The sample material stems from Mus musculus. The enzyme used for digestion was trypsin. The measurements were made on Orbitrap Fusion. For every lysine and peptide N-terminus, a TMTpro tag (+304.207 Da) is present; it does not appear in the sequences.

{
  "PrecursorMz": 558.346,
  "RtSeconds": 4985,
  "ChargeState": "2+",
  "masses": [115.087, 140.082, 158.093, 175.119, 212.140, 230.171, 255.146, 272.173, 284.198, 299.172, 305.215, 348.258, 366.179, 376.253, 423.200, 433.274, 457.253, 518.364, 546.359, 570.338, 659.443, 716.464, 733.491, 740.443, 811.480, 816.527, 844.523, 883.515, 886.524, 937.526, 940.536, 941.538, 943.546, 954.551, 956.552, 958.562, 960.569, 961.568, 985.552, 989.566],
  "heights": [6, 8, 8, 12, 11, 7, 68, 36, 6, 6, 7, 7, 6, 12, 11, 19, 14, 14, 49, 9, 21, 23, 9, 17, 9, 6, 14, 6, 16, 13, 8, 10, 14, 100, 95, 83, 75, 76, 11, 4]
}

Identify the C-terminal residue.
Arginine (R)

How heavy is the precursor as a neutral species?
1114.677 Da, i.e. (m/z − 1.00728) × 2.

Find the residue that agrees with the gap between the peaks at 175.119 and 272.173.
A difference of 97.054 is observed; it matches proline (P), residue mass 97.053.

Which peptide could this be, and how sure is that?
1. AGLLGQPR | 99%

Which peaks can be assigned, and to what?
255.15 is y2-NH3, 546.36 is b3, 272.17 is y2, 716.46 is b5, 659.44 is b4, 433.27 is b2, 740.44 is y7, 844.52 is b6, 457.25 is y4, 518.36 is a3, 175.12 is y1, 376.25 is b1, 570.34 is y5, 158.09 is y1-NH3, 305.22 is intact tag, 348.26 is a1, 816.53 is a6, 284.20 is int. GLL, 299.17 is int. LGQ

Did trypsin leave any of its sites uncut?
The peptide contains none.